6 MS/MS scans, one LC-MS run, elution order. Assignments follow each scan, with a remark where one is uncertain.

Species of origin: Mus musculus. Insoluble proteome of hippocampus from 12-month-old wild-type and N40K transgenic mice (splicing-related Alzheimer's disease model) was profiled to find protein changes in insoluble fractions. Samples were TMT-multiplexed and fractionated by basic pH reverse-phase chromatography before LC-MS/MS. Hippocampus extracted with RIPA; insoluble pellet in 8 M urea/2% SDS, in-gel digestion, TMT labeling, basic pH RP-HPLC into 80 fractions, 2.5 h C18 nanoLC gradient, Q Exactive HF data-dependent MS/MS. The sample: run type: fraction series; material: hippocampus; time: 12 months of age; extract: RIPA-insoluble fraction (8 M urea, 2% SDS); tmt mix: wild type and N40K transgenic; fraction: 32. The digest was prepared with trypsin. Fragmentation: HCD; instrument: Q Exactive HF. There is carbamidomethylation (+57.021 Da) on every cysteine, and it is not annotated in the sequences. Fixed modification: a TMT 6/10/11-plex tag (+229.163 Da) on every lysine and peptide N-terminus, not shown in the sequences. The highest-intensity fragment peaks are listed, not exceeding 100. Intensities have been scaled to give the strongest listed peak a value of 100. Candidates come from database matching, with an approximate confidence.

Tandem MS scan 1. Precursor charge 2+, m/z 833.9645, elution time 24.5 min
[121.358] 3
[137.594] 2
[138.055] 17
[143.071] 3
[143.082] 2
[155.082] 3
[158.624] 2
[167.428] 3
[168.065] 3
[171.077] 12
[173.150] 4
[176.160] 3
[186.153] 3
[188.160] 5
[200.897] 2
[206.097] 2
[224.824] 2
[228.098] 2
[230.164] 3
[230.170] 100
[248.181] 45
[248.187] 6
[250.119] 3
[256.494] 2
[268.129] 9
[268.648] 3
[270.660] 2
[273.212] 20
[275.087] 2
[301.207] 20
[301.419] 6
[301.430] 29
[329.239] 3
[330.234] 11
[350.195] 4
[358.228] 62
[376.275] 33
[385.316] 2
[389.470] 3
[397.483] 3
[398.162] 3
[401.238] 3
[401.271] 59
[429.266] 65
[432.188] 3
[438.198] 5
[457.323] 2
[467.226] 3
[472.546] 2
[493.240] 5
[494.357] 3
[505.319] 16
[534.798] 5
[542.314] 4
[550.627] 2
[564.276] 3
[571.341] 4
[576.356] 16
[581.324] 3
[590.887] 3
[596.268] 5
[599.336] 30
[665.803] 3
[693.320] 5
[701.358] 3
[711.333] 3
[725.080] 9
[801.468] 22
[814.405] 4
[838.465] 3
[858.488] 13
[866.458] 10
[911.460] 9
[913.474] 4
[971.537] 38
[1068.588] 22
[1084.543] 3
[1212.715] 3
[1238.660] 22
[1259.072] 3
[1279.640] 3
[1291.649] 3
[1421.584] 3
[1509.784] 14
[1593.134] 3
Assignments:
  376.275 y1 +K
  505.319 y2 +E
  576.356 y3 +A
  801.468 y5 +PQ
  858.488 y6 +G
  971.537 y7 +P[+15.9949]
  1068.588 y8 +P
  534.798 y8²⁺
  1238.660 y10 +P[+15.9949]G
  301.207 b1 +A
  358.228 b2 +G
  429.266 b3 +A
  542.314 b4 +P[+15.9949]
  599.336 b5 +G
  866.458 b8 +PP[+15.9949]G
  1291.649 b12
  581.324 b5-H2O
  273.212 a1
  330.234 a2
  401.271 a3
  571.341 a5
  838.465 a8
  143.082 internal P[+15.9949]G-CO
  155.082 internal GP
  171.077 internal P[+15.9949]G
  268.129 internal P[+15.9949]GP
  438.198 internal P[+15.9949]GPP[+15.9949]G
  467.226 internal P[+15.9949]GPQA
  493.240 internal PP[+15.9949]GPQ
  564.276 internal PP[+15.9949]GPQA
  596.268 internal P[+15.9949]GPQAE
  230.170 intact tag
Proposed peptide: AGAP[+15.9949]GPP[+15.9949]GPQAEK, probability 0.75
Neutral mass: 1665.914 Da

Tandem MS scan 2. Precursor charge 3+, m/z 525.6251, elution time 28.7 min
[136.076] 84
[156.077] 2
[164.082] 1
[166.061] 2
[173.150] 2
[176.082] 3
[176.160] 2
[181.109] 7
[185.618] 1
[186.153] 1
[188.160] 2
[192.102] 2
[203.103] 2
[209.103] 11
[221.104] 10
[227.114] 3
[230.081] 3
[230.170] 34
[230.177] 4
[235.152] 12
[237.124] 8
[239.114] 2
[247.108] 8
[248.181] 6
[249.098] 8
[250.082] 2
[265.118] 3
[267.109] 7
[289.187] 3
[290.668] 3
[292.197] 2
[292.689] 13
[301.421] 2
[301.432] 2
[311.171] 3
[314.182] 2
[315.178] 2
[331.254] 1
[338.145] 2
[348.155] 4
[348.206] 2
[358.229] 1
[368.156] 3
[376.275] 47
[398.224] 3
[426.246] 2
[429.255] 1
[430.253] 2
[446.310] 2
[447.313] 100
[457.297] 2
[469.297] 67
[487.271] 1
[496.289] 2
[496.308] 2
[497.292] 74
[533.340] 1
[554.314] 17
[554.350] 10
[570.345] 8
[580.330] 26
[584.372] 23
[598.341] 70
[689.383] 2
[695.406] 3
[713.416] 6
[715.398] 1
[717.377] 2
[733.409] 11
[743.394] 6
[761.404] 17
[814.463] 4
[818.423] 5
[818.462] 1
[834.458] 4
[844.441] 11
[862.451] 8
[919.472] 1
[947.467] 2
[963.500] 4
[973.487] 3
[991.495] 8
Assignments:
  376.275 y1 +K
  447.313 y2 +A
  584.372 y3 +H
  292.689 y3²⁺
  713.416 y4 +E
  814.463 y5 +T
  398.224 b2 +D[-18.0106]A
  497.292 b3 +V
  598.341 b4 +T
  761.404 b5 +Y
  862.451 b6 +T
  991.495 b7 +E
  695.406 y4-H2O
  348.206 y4-H2O²⁺
  580.330 b4-H2O
  743.394 b5-H2O
  844.441 b6-H2O
  973.487 b7-H2O
  469.297 a3
  570.345 a4
  733.409 a5
  834.458 a6
  963.500 a7
  181.109 internal HA-CO
  209.103 internal HA
  237.124 internal TY-CO
  239.114 internal EH-CO
  247.108 internal TY-H2O
  249.098 internal EH-H2O
  265.118 internal TY
  267.109 internal EH
  338.145 internal EHA
  368.156 internal TEH
  136.076 imm. Y
  230.170 intact tag
Proposed peptide: D[-18.0106]AVTYTEHAK, probability 0.90
Error: +1.8 ppm | Neutral mass: 1573.853 Da | Residues the ladder does not order: D1-A2

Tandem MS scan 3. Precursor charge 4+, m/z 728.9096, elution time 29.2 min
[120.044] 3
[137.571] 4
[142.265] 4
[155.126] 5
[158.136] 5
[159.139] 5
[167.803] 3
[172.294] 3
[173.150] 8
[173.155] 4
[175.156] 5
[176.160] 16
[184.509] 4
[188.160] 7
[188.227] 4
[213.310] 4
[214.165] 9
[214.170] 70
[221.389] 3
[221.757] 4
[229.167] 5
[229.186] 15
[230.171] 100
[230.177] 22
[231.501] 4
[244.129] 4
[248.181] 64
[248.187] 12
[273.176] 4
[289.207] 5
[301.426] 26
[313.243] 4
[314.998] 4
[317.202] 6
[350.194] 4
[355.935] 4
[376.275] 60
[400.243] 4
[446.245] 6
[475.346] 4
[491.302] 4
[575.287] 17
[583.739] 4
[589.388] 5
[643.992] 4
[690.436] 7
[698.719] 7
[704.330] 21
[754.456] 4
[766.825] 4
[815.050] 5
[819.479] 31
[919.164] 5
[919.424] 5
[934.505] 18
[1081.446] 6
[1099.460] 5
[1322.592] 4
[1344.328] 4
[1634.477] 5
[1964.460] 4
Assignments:
  376.275 y1 +K
  475.346 y2 +V
  589.388 y3 +N
  690.436 y4 +T
  819.479 y5 +E
  934.505 y6 +D
  317.202 b1 +S
  446.245 b2 +E
  575.287 b3 +E
  704.330 b4 +E
  919.424 b6 +QS
  289.207 a1
  230.171 intact tag
Proposed peptide: SEEEQSSASVKKDETNVK selected as M+1, probability 0.99
Source protein: Heterogeneous nuclear ribonucleoproteins C1/C2 (Hnrnpc, Q9Z204) | Neutral mass: 2911.609 Da (M+1 peak) | Residues the ladder does not order: Q5-S6, S7-K12

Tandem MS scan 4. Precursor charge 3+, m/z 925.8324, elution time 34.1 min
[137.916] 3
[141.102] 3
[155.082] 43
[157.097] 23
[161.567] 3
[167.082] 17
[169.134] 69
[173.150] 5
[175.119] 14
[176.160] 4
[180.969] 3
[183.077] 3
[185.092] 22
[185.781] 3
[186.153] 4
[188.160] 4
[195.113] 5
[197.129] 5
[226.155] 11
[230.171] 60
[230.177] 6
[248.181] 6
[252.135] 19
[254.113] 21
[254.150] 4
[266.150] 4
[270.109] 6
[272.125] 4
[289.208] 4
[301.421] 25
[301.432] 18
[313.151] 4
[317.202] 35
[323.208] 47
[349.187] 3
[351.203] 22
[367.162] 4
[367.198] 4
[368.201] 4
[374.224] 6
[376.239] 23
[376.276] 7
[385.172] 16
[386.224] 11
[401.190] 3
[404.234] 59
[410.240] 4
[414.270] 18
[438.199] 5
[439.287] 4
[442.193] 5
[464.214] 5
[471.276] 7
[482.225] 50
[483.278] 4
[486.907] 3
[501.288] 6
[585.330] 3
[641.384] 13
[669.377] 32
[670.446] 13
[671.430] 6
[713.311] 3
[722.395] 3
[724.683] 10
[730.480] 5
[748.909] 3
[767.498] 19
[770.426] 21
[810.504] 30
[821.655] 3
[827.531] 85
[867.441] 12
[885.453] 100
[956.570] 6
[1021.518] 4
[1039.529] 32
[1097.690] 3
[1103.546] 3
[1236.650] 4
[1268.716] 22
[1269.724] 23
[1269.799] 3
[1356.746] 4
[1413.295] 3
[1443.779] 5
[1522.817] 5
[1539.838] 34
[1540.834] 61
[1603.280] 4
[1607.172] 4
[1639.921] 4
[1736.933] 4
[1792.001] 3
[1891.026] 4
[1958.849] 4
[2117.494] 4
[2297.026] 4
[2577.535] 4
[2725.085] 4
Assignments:
  175.119 y1 +R
  730.480 y4 +PTK
  827.531 y5 +P
  414.270 y5²⁺
  956.570 y6 +E
  1356.746 y10
  1443.779 y11 +S
  722.395 y11²⁺
  1540.834 y12 +P
  1736.933 y14 +PV
  1891.026 y16 +PG
  317.202 b1 +S
  404.234 b2 +S
  501.288 b3 +P
  669.377 b5 +PA
  770.426 b6 +T
  885.453 b7 +D
  1039.529 b9 +PG
  810.504 y5-NH3
  1522.817 y12-H2O
  386.224 b2-H2O
  483.278 b3-H2O
  867.441 b7-H2O
  1021.518 b9-H2O
  289.208 a1
  376.239 a2
  641.384 a5
  155.082 internal PG
  157.097 internal SP-CO
  167.082 internal SP-H2O
  169.134 internal PV-CO
  185.092 internal SP
  195.113 internal PP
  197.129 internal PV
  252.135 internal PGP
  254.113 internal PSS-H2O
  254.150 internal GPV
  266.150 internal PPA
  270.109 internal DPG
  272.125 internal PSS
  351.203 internal PGPV
  367.162 internal DPGP
  367.198 internal PPAT
  385.172 internal PATD
  482.225 internal PPATD
  230.171 intact tag
Proposed peptide: SSPPATDPGPVPSSPSQ[+0.9840]EPPTKR, probability 0.75; SSPPATDPGPVPSSPSQEPPTKR selected as M+1, probability 0.05
A deamidated peptide is hard to tell from a heavier isotope of the unmodified one.
Neutral mass: 2774.475 Da

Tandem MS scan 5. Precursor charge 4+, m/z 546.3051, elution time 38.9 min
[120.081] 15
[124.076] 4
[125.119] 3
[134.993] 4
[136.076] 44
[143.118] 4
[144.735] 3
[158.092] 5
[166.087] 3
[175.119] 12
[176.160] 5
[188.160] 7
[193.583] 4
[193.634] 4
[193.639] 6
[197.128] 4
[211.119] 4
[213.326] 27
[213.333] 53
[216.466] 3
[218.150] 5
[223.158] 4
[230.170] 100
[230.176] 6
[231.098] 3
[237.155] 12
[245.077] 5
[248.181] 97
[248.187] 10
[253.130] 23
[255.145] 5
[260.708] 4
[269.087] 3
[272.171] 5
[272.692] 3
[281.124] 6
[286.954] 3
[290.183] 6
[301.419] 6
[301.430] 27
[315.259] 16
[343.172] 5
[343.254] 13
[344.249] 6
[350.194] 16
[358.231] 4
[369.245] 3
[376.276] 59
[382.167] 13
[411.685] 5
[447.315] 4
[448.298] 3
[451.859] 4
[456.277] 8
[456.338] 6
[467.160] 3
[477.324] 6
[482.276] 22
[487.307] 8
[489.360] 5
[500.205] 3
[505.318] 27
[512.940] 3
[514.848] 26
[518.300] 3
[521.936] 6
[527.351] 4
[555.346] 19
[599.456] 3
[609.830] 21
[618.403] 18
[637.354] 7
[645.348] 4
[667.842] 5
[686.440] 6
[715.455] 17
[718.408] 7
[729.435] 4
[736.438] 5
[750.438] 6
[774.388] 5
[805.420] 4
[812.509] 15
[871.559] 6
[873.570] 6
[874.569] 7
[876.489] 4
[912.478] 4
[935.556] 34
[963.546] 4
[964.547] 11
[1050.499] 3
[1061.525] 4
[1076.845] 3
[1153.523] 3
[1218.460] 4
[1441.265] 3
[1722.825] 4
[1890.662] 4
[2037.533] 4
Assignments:
  376.276 y1 +K
  505.318 y2 +E
  618.403 y3 +L
  876.489 y5 +EE
  609.830 y8²⁺ +ARD
  805.420 y11²⁺ +YID
  193.639 b1²⁺ +R
  237.155 b2²⁺ +S
  963.546 b6
  482.276 b6²⁺
  521.936 b11³⁺
  487.307 y2-H2O
  729.435 y4-H2O
  456.277 b2-NH3
  555.346 b3-NH3
  718.408 b4-NH3
  935.556 a6
  343.172 internal DAR
  136.076 imm. Y
  230.170 intact tag
  964.547 b6 iso1
Proposed peptide: RSVYIDARDEELEK selected as M+1, probability 0.99
Source protein: Zinc finger CCCH domain-containing protein 15 (Zc3h15, Q3TIV5) | Neutral mass: 2181.191 Da (M+1 peak) | Residues the ladder does not order: Y4-D6, A7-D9

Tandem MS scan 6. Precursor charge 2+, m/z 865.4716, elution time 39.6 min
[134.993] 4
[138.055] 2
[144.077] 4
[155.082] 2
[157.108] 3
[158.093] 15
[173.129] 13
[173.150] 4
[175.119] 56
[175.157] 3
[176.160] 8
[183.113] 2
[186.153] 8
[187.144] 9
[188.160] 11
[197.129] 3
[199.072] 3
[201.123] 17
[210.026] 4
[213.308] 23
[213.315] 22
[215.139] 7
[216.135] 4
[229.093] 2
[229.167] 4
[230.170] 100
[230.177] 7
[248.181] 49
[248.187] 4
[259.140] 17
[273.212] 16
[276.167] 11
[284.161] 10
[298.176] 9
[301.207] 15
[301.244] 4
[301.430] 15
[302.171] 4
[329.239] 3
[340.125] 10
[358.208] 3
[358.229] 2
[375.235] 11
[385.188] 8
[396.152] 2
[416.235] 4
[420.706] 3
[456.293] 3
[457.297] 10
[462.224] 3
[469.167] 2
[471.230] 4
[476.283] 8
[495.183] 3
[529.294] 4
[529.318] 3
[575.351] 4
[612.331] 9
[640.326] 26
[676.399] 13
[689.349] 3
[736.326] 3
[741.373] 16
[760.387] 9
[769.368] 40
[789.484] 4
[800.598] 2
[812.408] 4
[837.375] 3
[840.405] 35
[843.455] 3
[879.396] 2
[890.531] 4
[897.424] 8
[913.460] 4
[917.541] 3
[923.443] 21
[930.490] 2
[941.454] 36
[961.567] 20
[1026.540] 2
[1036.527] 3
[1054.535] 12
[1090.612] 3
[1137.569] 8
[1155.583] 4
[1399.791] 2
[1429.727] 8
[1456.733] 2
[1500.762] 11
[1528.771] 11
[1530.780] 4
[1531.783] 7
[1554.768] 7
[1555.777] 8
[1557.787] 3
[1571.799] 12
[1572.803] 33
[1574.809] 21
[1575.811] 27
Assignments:
  175.119 y1 +R
  276.167 y2 +T
  375.235 y3 +V
  476.283 y4 +T
  575.351 y5 +V
  676.399 y6 +T
  789.484 y7 +I
  890.531 y8 +T
  961.567 y9 +A
  1090.612 y10 +E
  1429.727 y14
  301.207 b1 +A
  358.229 b2 +G
  529.294 b4 +NG
  640.326 b5 +Q[-17.0265]
  769.368 b6 +E
  840.405 b7 +A
  941.454 b8 +T
  1054.535 b9 +I
  1155.583 b10 +T
  157.108 y1-H2O
  158.093 y1-NH3
  259.140 y2-NH3
  358.208 y3-NH3
  923.443 b8-H2O
  1036.527 b9-H2O
  1137.569 b10-H2O
  273.212 a1
  612.331 a5
  741.373 a6
  812.408 a7
  913.460 a8
  1026.540 a9
  229.093 internal GNG
  284.161 internal TVT-H2O
  302.171 internal TVT
  340.125 internal GNGQ[-17.0265]
  230.170 intact tag
Proposed peptide: AGNGQ[-17.0265]EATITVTVTR, probability 0.65; AGN[-17.0265]GQEATITVTVTR, probability 0.05
Too few site-determining ions to place the modification firmly.
Neutral mass: 1728.929 Da